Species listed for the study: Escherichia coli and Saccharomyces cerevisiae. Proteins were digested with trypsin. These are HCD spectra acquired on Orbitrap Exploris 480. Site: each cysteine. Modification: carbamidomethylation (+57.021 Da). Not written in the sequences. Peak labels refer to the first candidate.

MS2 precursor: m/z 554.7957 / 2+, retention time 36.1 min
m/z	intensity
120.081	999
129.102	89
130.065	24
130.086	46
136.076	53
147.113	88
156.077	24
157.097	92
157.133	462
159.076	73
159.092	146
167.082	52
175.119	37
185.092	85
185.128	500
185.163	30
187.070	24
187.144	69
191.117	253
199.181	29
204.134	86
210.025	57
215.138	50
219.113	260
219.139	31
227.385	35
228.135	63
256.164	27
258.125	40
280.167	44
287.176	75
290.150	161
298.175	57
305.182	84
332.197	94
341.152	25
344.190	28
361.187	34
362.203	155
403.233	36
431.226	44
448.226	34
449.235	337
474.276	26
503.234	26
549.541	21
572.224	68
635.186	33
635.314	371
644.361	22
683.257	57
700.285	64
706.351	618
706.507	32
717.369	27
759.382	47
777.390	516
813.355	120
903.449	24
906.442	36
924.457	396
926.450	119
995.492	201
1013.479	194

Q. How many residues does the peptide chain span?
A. The peptide is 11 residues long.

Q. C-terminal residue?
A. Lysine (K).

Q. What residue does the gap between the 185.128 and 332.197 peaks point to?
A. The difference is 147.069, which corresponds to phenylalanine (F), residue mass 147.068.

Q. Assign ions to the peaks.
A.
147.113 → y1 +K
204.134 → y2 +G
305.182 → y3 +T
362.203 → y4 +G
449.235 → y5 +S
635.314 → y6 +W
706.351 → y7 +A
777.390 → y8 +A
924.457 → y9 +F
995.492 → y10 +A
185.128 → b2 +LA
332.197 → b3 +F
403.233 → b4 +A
474.276 → b5 +A
129.102 → y1-18
130.086 → y1-17
344.190 → y4-18
431.226 → y5-18
759.382 → y8-18
906.442 → y9-18
157.133 → a2
159.076 → int GT
191.117 → int AF-28
219.113 → int AF
258.125 → int AW
290.150 → int AFA
361.187 → int AFAA
120.081 → imm(F)
159.092 → imm(W)

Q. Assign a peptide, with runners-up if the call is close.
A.
- LAFAAWSGTGK: 90%

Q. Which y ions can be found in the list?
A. y1, y2, y3, y4, y5, y6, y7, y8, y9 and y10.

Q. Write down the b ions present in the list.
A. b2, b3, b4 and b5.

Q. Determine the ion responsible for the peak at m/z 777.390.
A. Identity of m/z 777.390: y8 - the last 8 residues (AAWSGTGK), charge 1+.